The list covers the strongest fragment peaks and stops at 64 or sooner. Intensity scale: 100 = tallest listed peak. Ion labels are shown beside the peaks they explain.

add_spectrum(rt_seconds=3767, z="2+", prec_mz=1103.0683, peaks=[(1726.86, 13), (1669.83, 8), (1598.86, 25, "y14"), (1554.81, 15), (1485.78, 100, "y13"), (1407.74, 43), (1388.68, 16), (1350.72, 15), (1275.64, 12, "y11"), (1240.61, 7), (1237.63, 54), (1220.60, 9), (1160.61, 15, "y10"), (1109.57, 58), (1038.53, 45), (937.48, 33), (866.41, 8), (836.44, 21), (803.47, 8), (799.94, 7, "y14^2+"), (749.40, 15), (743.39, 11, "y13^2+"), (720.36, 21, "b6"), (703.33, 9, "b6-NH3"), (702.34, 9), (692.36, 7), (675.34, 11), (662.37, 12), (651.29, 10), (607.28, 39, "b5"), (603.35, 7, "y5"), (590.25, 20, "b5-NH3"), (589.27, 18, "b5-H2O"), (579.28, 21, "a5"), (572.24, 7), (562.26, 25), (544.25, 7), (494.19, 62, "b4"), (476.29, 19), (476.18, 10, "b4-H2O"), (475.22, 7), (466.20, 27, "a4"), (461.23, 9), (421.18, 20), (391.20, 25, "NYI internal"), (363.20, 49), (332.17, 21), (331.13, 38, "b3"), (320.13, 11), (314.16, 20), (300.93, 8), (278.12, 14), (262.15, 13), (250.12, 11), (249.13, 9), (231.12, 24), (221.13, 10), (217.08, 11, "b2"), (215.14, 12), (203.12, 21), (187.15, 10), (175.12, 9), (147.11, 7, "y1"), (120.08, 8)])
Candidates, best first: {"SENYILPIDGNWTVEDIVK": 0.99}
Modifications: none; Precursor error: +9.9 ppm; Source protein: UPF0223 family protein (KII88_00825, A0AB35FWT0); Position in protein: 2-20; Precursor neutral mass: 2204.122 Da
Likely interfering peptide: MVTFGDFGLQATTSSWITSR, charge 2, m/z 1103.05; its peaks: y1 175.12, b2 231.12, y2 262.15, b3 332.17, y3 363.20, y4 476.29, b6 651.29, y5 662.37, y6 749.40, y7 836.44, y8 937.48, y9 1038.53, y10 1109.57, y11 1237.63, y12 1350.72, y13 1407.74, y14 1554.81, y15 1669.83, y16 1726.86

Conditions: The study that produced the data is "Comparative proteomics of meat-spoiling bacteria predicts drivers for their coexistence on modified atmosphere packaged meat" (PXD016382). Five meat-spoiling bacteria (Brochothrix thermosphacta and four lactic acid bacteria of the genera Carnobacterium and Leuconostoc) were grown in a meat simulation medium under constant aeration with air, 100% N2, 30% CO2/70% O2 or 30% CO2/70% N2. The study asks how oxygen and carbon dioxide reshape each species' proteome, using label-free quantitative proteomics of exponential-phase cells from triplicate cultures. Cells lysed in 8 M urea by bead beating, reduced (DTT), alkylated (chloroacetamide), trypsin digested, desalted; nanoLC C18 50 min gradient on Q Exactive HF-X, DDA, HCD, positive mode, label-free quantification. The sample: material: bacterial cells; medium: meat simulation medium; time: exponential growth phase. Digestion of the proteins employed trypsin. Which instrument and fragmentation? Q Exactive HF-X and HCD.